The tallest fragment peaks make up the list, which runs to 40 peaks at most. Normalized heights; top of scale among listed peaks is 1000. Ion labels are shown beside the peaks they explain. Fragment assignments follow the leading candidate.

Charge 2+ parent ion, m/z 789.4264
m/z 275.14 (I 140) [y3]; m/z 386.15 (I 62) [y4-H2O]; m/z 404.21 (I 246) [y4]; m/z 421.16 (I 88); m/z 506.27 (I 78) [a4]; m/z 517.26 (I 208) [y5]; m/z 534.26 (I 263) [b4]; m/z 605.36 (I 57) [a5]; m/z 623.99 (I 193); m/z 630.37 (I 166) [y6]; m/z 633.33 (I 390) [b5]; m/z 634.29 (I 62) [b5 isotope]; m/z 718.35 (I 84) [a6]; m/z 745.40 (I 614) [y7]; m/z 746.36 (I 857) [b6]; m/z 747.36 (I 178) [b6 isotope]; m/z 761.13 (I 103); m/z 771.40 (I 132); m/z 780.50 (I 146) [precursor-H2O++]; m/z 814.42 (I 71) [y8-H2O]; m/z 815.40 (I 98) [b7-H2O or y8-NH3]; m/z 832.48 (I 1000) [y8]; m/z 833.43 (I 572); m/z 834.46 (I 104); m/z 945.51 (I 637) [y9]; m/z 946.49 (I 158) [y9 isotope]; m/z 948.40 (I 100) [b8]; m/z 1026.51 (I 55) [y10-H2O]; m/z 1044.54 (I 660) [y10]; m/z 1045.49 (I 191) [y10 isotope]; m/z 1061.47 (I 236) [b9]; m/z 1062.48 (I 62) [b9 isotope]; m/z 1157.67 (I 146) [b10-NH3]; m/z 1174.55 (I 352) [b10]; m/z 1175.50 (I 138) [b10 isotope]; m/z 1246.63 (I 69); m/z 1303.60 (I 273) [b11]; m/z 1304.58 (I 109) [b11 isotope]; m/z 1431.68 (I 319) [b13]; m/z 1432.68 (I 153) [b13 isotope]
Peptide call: EYIQVLSDLLEGAK (prob. 98%)
Formula: C71H116N16O24
Intensity explained: 87%
Backbone bonds with an ion: 9 of 13
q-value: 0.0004
Measured neutral mass: 1576.838 Da
Peptide ends: one end was not made by the enzyme

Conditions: Sample conditions: run type: standard; material: synthetic tryptic peptide pool. The peptide ions were fragmented by CID; the mass spectrometer was Orbitrap Fusion ETD. Expect fragment mass errors of up to 0.5 m/z. Material: synthetic peptides.